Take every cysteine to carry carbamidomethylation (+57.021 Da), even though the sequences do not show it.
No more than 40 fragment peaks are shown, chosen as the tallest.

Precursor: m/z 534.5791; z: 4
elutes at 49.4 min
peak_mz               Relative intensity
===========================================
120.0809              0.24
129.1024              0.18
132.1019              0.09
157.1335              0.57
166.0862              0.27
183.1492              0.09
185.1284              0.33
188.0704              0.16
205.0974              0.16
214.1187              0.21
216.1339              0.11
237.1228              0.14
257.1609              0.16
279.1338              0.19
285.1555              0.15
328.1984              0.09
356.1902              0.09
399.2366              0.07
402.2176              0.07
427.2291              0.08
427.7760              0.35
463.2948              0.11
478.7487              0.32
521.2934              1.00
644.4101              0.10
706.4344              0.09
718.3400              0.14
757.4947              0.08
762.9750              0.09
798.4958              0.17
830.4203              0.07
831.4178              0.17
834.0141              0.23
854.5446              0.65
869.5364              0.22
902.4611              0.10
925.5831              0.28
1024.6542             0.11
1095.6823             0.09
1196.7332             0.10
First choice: LAGGVAAAISKTAVAPIERVKL
Match probability: 0.99
Formula: C96H171N27O27; Theoretical neutral mass: 2134.2838 Da; Precursor error: +1.6 ppm; Matched intensity: 53%; Cleavages seen: 14 of 21; Protein match: ADP/ATP translocase 2 (SLC25A5, P05141); Location: 13-34; Order not shown by the fragments: L1-A2, G3-V5, S10-K11, E18-K21
Interpreted peaks:
132.1019,y1
157.1335,a2
185.1284,b2
214.1187,int(GGV)
216.1339,int(SK)
285.1555,int(AGGV)
399.2366,int(IER)
427.7760,y7++
463.2948,y8++
644.4101,y5
706.4344,y13++
757.4947,y6
762.9750,y14++
798.4958,y15++
834.0141,y16++
854.5446,y7
869.5364,y17++
925.5831,y8
1024.6542,y9
1095.6823,y10
1196.7332,y11

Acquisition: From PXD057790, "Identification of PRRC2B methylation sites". Species: Homo sapiens. The study asks whether arginines in the RG-rich regions of the human RNA-binding protein PRRC2B are methylated. HA-tagged PRRC2B was immunoprecipitated from transfected HEK 293T cells, digested with chymotrypsin and analysed by LC-MS/MS to map methylated arginines. Conditions of this sample: strain: HEK 293T; extract: chymotrypsin digest. Digested with chymotrypsin. Acquired on Q Exactive with HCD.